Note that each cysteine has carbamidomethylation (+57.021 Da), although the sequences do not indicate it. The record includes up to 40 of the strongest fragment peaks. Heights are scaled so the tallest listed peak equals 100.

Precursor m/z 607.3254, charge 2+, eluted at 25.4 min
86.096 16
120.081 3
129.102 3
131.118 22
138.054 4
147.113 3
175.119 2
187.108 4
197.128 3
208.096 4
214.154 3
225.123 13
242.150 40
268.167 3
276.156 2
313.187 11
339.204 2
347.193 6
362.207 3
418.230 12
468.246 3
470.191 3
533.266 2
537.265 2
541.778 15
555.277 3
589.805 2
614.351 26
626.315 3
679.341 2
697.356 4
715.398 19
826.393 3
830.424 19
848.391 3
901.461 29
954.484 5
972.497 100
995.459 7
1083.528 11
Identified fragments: 147.11 [y1 +K] | 276.16 [y2 +E] | 347.19 [y3 +A] | 418.23 [y4 +A] | 614.35 [y6 +PV] | 715.40 [y7 +T] | 830.42 [y8 +D] | 901.46 [y9 +A] | 972.50 [y10 +A] | 242.15 [b2 +LQ] | 313.19 [b3 +A] | 697.36 [b7] | 129.10 [y1-H2O] | 954.48 [y10-H2O] | 1083.53 [y11-NH3] | 541.78 [y11-H2O^2] | 225.12 [b2-NH3] | 679.34 [b7-H2O] | 214.15 [a2] | 197.13 [internal PV] | 268.17 [internal PVA] | 339.20 [internal PVAA] | 468.25 [internal PVAAE] | 86.10 [L/I immonium]
Peptide call: LQAADTPVAAEK - high, 99%
Modified residues: none; Elemental formula: C52H88N14O19; Monoisotopic mass: 1212.6350 Da; Error: +1.0 ppm; Intensity explained: 83%; Cleavages seen: 10 of 11; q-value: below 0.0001; From protein: Eukaryotic translation initiation factor, putative (TGME49_257350, A0A125YZL1); Species: Toxoplasma gondii; Observed mass: 1212.636 Da; Residues the ladder does not order: L1-Q2

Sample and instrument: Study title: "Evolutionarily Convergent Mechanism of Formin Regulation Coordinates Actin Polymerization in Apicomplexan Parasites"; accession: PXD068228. The specimen is from Toxoplasma gondii ME49. Sample details: strain: ME49; extract: in-gel tryptic digest. The protein sample was treated with trypsin for digestion. Which instrument? Orbitrap Eclipse.